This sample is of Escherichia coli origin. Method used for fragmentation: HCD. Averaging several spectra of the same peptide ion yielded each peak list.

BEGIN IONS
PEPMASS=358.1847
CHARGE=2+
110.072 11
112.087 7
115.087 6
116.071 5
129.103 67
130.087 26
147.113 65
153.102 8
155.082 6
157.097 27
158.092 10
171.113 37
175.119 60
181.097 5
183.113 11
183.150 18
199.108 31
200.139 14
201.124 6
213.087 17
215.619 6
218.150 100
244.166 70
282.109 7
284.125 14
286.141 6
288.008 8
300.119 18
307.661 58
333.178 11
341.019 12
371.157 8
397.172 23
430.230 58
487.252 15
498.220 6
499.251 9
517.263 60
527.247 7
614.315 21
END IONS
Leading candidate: TPSPDAK (99%)
Calculated mass: 714.3548 Da; Protein match: Biotin carboxyl carrier protein of acetyl-CoA carboxylase (accB, P0ABD8); Protein's organism: Escherichia coli
Annotation: y1-H2O = 129.103; y1-NH3 = 130.087; y1 = 147.113; a2 = 171.113; b2-H2O = 181.097; b2 = 199.108; y2-H2O = 200.139; y2-NH3 = 201.124; int. PD = 213.087; y4++ = 215.619; y2 = 218.150; int. SPD-H2O = 282.109; int. PDA = 284.125; b3 = 286.141; int. SPD = 300.119; y6++ = 307.661; y3 = 333.178; int. SPDA = 371.157; int. PSPD = 397.172; y4 = 430.230; b5 = 498.220; y5-H2O = 499.251; y5 = 517.263; y6 = 614.315